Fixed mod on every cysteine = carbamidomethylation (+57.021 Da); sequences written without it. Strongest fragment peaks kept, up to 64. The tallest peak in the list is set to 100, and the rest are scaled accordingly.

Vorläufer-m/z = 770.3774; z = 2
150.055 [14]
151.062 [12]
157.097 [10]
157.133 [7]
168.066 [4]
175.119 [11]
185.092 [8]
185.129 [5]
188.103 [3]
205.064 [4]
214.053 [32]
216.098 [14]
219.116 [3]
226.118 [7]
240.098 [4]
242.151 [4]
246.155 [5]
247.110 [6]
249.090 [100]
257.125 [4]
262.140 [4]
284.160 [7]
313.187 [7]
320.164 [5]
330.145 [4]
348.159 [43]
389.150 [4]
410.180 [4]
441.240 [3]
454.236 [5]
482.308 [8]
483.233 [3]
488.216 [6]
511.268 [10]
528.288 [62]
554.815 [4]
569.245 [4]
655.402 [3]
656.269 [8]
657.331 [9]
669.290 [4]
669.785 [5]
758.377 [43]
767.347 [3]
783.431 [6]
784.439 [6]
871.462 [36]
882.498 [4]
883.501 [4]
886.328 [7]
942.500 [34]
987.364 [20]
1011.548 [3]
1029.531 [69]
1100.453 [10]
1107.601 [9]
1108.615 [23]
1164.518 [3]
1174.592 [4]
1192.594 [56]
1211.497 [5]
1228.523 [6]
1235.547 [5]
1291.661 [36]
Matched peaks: 249.090 b2 | 1029.531 y11 | 528.288 y6 | 1192.594 y12 | 758.377 y8 | 348.159 b3 | 1291.661 y13 | 871.462 y9 | 942.500 y10 | 175.119 y1 | 657.331 y7 | 185.092 b2-CH4SO | 226.118 internal-PGA | 284.160 b3-CH4SO | 157.133 internal-AI-CO | 247.110 internal-M(ox)V | 246.155 y2 | 185.129 internal-AI | 320.164 a3 | 257.125 internal-GAGA | 1174.592 y12-H2O | 330.145 b3-H2O | 669.290 b6 | 219.116 internal-M(ox)V-CO
Possible peptides:
#1 TM(ox)VYSAITEPGAGAR	99%
Mods: oxidation on M2
Theoretical neutral mass: 1538.7399 Da
Precursor mass error: +0.2 ppm
Bonds covered: 10 of 14
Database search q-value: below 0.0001
Protein: Beta-lactamase family protein (Rmet_5786, Q1LB31)
Taxon: Cupriavidus metallidurans
Precursor neutral mass: 1538.740 Da

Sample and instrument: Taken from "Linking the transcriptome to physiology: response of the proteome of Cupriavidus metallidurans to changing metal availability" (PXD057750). The sample was prepared from Cupriavidus metallidurans CH34. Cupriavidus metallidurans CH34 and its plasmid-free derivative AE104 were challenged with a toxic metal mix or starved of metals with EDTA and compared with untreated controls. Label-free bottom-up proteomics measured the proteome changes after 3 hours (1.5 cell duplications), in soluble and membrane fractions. Conditions of this sample: medium: Tris-buffered mineral salt medium with sodium gluconate. Protease for the digest: trypsin. The spectra come from Orbitrap Exploris 480, and fragmentation was by HCD.